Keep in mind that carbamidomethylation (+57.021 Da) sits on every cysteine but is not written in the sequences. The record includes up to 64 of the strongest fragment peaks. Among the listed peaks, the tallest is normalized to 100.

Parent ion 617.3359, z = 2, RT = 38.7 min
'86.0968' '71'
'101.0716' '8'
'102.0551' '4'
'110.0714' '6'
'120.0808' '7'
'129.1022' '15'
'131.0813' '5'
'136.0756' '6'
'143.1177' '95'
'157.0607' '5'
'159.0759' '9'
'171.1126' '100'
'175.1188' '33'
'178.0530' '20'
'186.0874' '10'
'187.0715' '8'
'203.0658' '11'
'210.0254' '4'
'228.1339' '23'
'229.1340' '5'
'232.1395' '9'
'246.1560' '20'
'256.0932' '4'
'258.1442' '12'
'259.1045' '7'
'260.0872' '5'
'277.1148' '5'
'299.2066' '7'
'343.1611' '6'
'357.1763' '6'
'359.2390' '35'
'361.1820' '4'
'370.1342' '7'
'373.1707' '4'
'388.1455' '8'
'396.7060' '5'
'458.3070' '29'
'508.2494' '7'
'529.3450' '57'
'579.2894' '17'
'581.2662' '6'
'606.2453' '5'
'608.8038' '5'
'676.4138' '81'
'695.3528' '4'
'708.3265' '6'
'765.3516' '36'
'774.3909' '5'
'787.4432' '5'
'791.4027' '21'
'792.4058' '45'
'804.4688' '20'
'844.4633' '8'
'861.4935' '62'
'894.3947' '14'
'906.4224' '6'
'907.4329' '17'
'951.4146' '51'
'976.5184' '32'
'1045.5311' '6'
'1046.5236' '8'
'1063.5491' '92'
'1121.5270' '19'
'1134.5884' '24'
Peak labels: 175.1188 y(1) | 246.1560 y(2) | 359.2390 y(3) | 458.3070 y(4) | 529.3450 y(5) | 676.4138 y(6) | 804.4688 y(7) | 861.4935 y(8) | 976.5184 y(9) | 1063.5491 y(10) | 1134.5884 y(11) | 171.1126 b(2) | 258.1442 b(3) | 373.1707 b(4) | 787.4432 y(7)-NH3 | 844.4633 y(8)-NH3 | 1045.5311 y(10)-H2O | 1046.5236 y(10)-NH3 | 143.1177 a(2) | 131.0813 internal AS-CO | 159.0759 internal AS | 186.0874 internal GQ | 203.0658 internal SD | 260.0872 internal SDG | 388.1455 internal SDGQ | 86.0968 immonium L/I | 101.0716 immonium Q | 120.0808 immonium F
Candidate peptides:
- VASDGQFAVLAR [0.99]
PTMs: none
Theoretical neutral mass: 1232.6513 Da
Share of listed intensity explained: 67%
Bond coverage: 11 of 11
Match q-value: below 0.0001
Neutral mass: 1232.657 Da
Probable co-eluting peptide: IGLGEGEAFEGR (2+, m/z 617.80): 232.1395 y(2) | 361.1820 y(3) | 508.2494 y(4) | 579.2894 y(5) | 708.3265 y(6) | 765.3516 y(7) | 894.3947 y(8) | 951.4146 y(9) | 1121.5270 y(11)

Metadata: Derived from Amycolatopsis mediterranei S699. The sample: material: cells. The protease here was trypsin. MS/MS acquired on Q Exactive.